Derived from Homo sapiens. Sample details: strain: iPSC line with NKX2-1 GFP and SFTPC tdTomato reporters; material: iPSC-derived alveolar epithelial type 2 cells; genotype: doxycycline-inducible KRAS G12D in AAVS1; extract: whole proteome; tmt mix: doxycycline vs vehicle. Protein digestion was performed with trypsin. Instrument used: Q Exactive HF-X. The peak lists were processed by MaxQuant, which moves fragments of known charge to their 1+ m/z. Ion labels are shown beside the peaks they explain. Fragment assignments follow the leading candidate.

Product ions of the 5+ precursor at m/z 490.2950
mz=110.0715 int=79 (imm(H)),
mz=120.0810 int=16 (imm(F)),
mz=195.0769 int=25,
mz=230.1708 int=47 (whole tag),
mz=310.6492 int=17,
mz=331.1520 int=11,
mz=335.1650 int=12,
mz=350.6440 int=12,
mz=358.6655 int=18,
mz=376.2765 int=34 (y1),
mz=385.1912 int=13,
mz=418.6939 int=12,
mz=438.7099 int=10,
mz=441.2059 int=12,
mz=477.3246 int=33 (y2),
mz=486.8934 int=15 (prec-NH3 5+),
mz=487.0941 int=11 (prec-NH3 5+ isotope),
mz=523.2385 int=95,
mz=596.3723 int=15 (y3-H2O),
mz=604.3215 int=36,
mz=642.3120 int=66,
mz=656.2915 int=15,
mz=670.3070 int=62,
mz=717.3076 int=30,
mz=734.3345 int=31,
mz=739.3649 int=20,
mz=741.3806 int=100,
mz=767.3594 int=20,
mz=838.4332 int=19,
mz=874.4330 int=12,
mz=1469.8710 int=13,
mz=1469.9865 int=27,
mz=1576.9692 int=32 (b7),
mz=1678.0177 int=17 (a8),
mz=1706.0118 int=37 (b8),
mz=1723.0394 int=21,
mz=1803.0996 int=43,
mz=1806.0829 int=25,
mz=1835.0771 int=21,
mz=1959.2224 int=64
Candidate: [TMT6plex]-EQK[TMT6plex]K[TMT6plex]FVEEQHTK[TMT6plex], fairly confident, 90%
PTMs: a TMT 6/10/11-plex tag on the N-terminus, a TMT 6/10/11-plex tag on K3, a TMT 6/10/11-plex tag on K4 and a TMT 6/10/11-plex tag on K12
Error: +1.3 ppm
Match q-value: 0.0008
From protein: Synapse-associated protein 1 (SYAP1, Q96A49)
Order taken from the database: E1-E7, Q9-H10